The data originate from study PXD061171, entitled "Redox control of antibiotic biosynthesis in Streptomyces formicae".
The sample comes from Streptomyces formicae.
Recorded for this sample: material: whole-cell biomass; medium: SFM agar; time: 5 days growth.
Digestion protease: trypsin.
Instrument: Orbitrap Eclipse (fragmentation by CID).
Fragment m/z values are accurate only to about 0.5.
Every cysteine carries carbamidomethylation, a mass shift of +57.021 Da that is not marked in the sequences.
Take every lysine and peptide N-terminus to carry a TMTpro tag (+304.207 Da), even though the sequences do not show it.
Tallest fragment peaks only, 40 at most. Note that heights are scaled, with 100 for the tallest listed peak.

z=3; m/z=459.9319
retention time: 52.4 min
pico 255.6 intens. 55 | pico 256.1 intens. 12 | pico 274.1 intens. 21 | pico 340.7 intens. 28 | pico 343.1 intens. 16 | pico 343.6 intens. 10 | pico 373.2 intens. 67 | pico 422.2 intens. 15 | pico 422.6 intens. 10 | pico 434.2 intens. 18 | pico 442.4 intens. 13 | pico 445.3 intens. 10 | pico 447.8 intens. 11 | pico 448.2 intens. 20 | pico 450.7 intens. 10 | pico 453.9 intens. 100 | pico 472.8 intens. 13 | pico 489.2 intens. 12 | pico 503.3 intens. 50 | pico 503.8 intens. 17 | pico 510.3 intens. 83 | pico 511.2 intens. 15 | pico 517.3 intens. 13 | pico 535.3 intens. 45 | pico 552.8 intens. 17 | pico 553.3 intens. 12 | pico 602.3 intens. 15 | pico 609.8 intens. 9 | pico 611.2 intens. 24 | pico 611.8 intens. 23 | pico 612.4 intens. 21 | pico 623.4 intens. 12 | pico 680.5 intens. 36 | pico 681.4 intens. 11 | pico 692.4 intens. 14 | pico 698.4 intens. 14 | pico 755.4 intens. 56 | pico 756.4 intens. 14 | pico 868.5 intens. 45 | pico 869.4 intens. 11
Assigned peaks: y2 at 274.1 | y3 at 373.2 | y4 at 510.3 | y4²⁺ at 255.6 | y5 at 623.4 | y6 at 680.5 | y6²⁺ at 340.7 | y7²⁺ at 422.2 | y8²⁺ at 472.8 | b1 at 434.2 | b2 at 535.3 | b3 at 698.4 | b4 at 755.4 | b5 at 868.5 | b6²⁺ at 503.3 | b7²⁺ at 552.8 | b8²⁺ at 602.3 | b2-H2O at 517.3 | prec-H2O³⁺ at 453.9 | y4 13C at 511.2 | y6 13C at 681.4 | b4 13C at 756.4 | b5 13C at 869.4
Peptide: ETYGLHVVR [99%]
Modified residues: only the fixed ones
Share of listed intensity explained: 76%
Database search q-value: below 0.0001
Species: Streptomyces formicae
Observed mass: 1376.774 Da
Order not shown by the fragments: none